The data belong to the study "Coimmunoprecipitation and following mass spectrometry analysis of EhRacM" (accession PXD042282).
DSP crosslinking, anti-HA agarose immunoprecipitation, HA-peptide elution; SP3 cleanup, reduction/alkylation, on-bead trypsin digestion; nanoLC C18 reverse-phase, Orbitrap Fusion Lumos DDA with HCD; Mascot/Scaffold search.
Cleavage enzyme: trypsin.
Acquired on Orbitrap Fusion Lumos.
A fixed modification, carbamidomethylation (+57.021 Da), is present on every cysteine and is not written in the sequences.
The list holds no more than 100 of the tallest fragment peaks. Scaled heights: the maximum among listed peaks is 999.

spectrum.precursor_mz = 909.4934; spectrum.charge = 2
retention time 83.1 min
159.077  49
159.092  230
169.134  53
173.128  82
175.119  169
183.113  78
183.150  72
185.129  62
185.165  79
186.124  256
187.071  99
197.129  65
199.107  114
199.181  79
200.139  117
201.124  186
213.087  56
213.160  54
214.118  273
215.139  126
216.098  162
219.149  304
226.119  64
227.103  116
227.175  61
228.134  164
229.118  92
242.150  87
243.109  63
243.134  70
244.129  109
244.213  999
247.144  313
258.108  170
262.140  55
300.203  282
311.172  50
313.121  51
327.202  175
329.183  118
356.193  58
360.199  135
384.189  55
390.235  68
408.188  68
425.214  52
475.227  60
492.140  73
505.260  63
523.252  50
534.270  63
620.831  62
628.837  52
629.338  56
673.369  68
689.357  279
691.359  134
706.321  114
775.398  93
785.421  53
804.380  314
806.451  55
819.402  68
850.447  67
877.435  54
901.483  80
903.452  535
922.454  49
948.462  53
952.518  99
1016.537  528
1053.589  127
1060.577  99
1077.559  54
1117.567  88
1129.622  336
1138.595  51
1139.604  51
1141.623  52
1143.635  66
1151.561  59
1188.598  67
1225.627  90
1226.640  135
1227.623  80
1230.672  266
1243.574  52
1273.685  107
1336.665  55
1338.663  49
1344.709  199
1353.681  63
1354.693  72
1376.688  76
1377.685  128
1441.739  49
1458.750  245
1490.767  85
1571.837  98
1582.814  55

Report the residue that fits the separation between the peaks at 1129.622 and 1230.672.
Delta = 101.050; match: threonine (T) (residue mass 101.048).

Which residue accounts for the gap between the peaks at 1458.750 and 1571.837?
Peak-to-peak difference 113.087; matches leucine or isoleucine (L/I), residue mass 113.084.

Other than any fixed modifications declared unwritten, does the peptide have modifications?
No modification to report.

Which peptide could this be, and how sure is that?
FVLNNTLLVDTLDNAR
Confidence: 99%

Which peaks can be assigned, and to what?
y(1) 175.119
a(2) 219.149
b(2) 247.144
NTL-H2O internal 311.172
VLN internal 327.202
NTL internal 329.183
y(3) 360.199
y(4) 475.227
b(6) 689.357
b(7)-NH3 785.421
y(7) 804.380
y(8) 903.452
y(9) 1016.537
b(10) 1129.622
b(11) 1230.672
y(12) 1344.709
y(13) 1458.750
y(14) 1571.837

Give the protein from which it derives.
Structural maintenance of chromosomes protein (EHI_050790, C4LTU9), residues 599 to 614.

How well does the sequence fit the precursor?
The calculated m/z equals 909.4914; accordingly, the error equals +2.2 ppm.

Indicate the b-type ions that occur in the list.
b2, b6, b10 and b11.